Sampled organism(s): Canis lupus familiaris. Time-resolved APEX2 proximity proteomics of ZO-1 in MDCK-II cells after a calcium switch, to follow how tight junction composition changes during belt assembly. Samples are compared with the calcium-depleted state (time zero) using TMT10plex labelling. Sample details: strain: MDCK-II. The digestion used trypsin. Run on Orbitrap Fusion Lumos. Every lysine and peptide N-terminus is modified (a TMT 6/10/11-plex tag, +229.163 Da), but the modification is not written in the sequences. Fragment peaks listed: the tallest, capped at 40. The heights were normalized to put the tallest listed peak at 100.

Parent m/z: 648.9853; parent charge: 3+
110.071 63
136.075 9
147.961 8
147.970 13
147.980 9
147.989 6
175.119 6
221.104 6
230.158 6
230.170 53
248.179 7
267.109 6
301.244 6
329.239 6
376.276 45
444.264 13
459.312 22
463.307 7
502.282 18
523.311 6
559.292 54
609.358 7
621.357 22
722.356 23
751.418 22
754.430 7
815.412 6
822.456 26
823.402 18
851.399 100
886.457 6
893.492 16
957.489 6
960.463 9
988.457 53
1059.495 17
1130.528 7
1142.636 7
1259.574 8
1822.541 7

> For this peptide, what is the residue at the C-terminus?
Lysine, i.e. K.

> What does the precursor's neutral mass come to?
Applying (m/z − 1.00728) × 3 yields 1943.934 Da.

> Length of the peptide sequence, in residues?
Number of residues: 12.

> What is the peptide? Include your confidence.
VDDYEHAAEYM(ox)K
Certainty: 99%

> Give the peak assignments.
376.276 y1+ | 523.311 y2+ | 815.412 y4+ | 886.457 y5+ | 957.489 y6+ | 329.239 b1+ | 444.264 b2+ | 559.292 b3+ | 722.356 b4+ | 851.399 b5+ | 988.457 b6+ | 1059.495 b7+ | 1130.528 b8+ | 1259.574 b9+ | 459.312 y2-CH4SO+ | 751.418 y4-CH4SO+ | 822.456 y5-CH4SO+ | 893.492 y6-CH4SO+ | 301.244 a1+ | 823.402 a5+ | 960.463 a6+ | 267.109 int(EH) | 110.071 imm(H) | 136.075 imm(Y) | 230.170 cleaved tag

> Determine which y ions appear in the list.
y1, y2, y4, y5 and y6.

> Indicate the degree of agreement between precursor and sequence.
Using the theoretical m/z of 648.9853, one obtains an error of 0.0 ppm.

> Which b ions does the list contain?
b1, b2, b3, b4, b5, b6, b7, b8 and b9.

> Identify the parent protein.
Melanocortin receptor 5 (RNMT, A0A8C0MF03), residues 54 to 65 (shared; other genes: 4).